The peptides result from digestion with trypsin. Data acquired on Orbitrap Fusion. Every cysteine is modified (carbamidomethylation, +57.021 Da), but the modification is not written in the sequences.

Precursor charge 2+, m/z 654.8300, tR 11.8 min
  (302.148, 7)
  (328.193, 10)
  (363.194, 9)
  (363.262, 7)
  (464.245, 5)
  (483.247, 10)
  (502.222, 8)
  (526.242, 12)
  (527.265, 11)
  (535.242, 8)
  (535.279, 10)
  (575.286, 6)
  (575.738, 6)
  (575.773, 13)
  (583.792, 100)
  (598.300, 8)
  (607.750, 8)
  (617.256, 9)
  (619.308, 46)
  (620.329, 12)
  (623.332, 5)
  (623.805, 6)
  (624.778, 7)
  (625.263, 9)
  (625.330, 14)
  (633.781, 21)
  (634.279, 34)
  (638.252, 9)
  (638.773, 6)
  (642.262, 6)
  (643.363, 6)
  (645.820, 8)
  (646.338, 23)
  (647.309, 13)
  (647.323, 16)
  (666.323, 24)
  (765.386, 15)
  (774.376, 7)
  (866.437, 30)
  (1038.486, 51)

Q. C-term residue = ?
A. Residue: arginine (R).

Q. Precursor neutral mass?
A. A neutral mass of 1307.645 Da follows from (m/z − 1.00728) × 2.

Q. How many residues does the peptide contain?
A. 13 amino acid residues.

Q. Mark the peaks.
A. 363.194 = y3, 464.245 = y4, 535.279 = y5, 666.323 = y6, 765.386 = y7, 866.437 = y8, 1038.486 = y10, 583.792 = y11²⁺, 619.308 = y12²⁺, 328.193 = b4, 774.376 = b8, 575.286 = y11-NH3²⁺, 625.330 = b7-H2O, 645.820 = precursor-H2O²⁺

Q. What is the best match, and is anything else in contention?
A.
#1 AAKGDTVMATSTR: 99%

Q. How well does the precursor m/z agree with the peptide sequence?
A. With a calculated m/z of 654.8325, the error comes to -3.7 ppm.

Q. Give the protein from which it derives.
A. Bifunctional aconitate hydratase 2/2-methylisocitrate dehydratase (UN65_14430, A0AAI8CJI0, Flavobacterium columnare), residues 849 to 861; number of other genes with the same peptide: 4.